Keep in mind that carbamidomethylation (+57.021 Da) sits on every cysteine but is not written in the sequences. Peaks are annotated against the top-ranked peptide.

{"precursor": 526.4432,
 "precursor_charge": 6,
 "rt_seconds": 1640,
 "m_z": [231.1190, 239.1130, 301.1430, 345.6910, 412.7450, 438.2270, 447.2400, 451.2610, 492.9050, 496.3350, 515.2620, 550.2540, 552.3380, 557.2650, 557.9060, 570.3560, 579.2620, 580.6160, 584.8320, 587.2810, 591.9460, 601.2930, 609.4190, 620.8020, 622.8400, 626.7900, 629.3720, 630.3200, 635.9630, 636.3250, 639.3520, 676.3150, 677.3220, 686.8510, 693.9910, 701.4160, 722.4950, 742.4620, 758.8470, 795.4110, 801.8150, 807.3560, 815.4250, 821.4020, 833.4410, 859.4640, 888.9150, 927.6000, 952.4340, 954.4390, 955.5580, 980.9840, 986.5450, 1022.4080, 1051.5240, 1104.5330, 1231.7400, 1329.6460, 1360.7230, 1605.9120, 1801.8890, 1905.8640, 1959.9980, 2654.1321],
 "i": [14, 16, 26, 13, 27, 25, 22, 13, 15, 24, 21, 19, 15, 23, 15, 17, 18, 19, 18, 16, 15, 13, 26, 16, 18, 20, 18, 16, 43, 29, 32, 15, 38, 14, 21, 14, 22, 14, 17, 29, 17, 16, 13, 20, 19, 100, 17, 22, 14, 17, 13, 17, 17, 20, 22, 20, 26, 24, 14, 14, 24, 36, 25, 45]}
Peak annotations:
- 609.4190: y(5)
- 722.4950: y(6)
- 795.4110: y(15)-NH3++
- 1231.7400: y(11)
- 1329.6460: b(24)++
- 1905.8640: b(17)-NH3
Peptide: EFLEYHRPPGALHTCGGPGAFHLIVHLK
How sure: 0.60
Measured neutral mass: 3152.616 Da

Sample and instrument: The origin of the sample is Homo sapiens. Leaflet tissue homogenised in T-PER with protease inhibitors, acetone precipitation, urea, DTT/iodoacetamide, trypsin digestion, C18 ZipTip desalting; nanoUHPLC C18 (Bruker Fifteen column), timsTOF Pro DDA-PASEF, positive mode. The digestion used trypsin.